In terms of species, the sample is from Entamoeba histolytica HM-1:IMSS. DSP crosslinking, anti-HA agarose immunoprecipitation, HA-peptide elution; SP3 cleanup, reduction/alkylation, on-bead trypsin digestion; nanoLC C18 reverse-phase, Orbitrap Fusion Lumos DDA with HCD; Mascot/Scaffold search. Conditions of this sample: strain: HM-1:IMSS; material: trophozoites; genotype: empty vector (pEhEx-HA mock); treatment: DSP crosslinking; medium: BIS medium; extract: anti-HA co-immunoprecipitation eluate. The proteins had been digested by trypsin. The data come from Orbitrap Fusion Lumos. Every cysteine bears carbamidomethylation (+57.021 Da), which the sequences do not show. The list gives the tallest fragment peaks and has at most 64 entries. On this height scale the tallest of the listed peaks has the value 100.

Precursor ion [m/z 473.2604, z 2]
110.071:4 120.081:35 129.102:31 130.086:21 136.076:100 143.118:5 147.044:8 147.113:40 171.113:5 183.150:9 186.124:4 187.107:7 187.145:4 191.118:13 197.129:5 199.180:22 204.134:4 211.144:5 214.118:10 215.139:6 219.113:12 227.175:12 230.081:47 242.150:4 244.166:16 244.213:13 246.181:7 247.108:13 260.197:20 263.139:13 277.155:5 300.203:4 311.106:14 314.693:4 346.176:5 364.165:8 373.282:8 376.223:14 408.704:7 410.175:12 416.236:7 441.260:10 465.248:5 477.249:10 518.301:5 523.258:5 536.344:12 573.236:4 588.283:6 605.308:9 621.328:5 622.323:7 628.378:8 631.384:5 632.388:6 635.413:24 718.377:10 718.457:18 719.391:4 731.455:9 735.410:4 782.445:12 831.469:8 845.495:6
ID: YM[+15.9949]VYLLK, probability 99%
PTMs: oxidation on M2
Formula: C46H72N8O11S
Calculated monoisotopic mass: 944.5041 Da
Share of listed intensity explained: 46%
Cleavages seen: 6 of 6
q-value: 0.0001
Taxon: Entamoeba histolytica
Residues whose order the peaks leave open: none
Peaks accounted for:
110.071 4 unknown
120.081 35 unknown
129.102 31 y1-H2O
130.086 21 y1-NH3
136.076 100 Imm-Y
143.118 5 unknown
147.044 8 unknown
147.113 40 y1
171.113 5 unknown
183.150 9 unknown
186.124 4 unknown
187.107 7 unknown
187.145 4 unknown
191.118 13 unknown
197.129 5 unknown
199.180 22 unknown
204.134 4 unknown
211.144 5 unknown
214.118 10 unknown
215.139 6 unknown
219.113 12 unknown
227.175 12 unknown
230.081 47 unknown
242.150 4 unknown
244.166 16 unknown
244.213 13 unknown
246.181 7 unknown
247.108 13 b2-CH4SO
260.197 20 y2
263.139 13 unknown
277.155 5 unknown
300.203 4 unknown
311.106 14 b2
314.693 4 unknown
346.176 5 b3-CH4SO
364.165 8 unknown
373.282 8 y3
376.223 14 int. VYL
408.704 7 unknown
410.175 12 b3
416.236 7 unknown
441.260 10 parent-CH4SO 2+
465.248 5 unknown
477.249 10 unknown
518.301 5 unknown
523.258 5 int. M[+15.9949]VYL
536.344 12 y4
573.236 4 b4
588.283 6 unknown
605.308 9 unknown
621.328 5 unknown
622.323 7 b5-CH4SO
628.378 8 unknown
631.384 5 unknown
632.388 6 unknown
635.413 24 y5
718.377 10 unknown
718.457 18 unknown
719.391 4 unknown
731.455 9 unknown
735.410 4 b6-CH4SO
782.445 12 y6
831.469 8 unknown
845.495 6 unknown